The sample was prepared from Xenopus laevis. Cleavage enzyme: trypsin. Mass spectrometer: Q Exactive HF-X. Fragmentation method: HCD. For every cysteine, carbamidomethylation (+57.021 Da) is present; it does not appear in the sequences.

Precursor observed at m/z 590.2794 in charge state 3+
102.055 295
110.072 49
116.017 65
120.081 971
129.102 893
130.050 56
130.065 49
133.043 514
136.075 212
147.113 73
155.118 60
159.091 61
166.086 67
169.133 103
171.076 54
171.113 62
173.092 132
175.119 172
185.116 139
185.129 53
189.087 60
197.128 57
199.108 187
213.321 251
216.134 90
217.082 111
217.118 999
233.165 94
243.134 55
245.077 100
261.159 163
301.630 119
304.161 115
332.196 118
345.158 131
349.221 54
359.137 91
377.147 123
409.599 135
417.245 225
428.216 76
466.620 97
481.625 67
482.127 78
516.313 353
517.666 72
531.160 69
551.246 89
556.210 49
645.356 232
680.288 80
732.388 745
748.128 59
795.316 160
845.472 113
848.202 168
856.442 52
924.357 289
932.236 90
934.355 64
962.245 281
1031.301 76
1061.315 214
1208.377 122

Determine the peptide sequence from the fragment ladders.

Precursor neutral mass is 1767.816 Da (m/z 590.2794, charge state 3+).

y series, reading in from the C-terminus, initial value water plus a proton (19.018):
y1 175.119: +156.101 = R
y2 304.161: +129.042 = E
y3 417.245: +113.084 = L/I
y4 516.313: +99.068 = V
y5 645.356: +129.043 = E
y6 732.388: +87.032 = S
y7 845.472: +113.084 = L/I
Last y ion to whole peptide (MH+): 923.35 = a gap that this step does not resolve

With a proton (1.007) as the starting point, the b ladder from the N-terminus reads:
b ion 551.246: +550.239 = a gap that this step does not resolve
b ion 680.288: +129.042 = E
b ion 795.316: +115.028 = D
b ion 924.357: +129.041 = E

That gives {550.239}EDELSEVLER; these steps do not settle the rest. I and L are not distinguished.

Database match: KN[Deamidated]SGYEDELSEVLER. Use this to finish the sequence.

KN[Deamidated]SGY weighs 550.239, for the gap of 550.239.
The peptide's calculated mass is 1767.816 Da.

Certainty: probable
Annotated peaks:
* 102.055 = E immonium
* 136.075 = Y immonium
* 166.086 = b3²⁺
* 175.119 = y1
* 216.134 = a2
* 304.161 = y2
* 417.245 = y3
* 516.313 = y4
* 551.246 = b5
* 645.356 = y5
* 680.288 = b6
* 732.388 = y6
* 795.316 = b7
* 845.472 = y7
* 924.357 = b8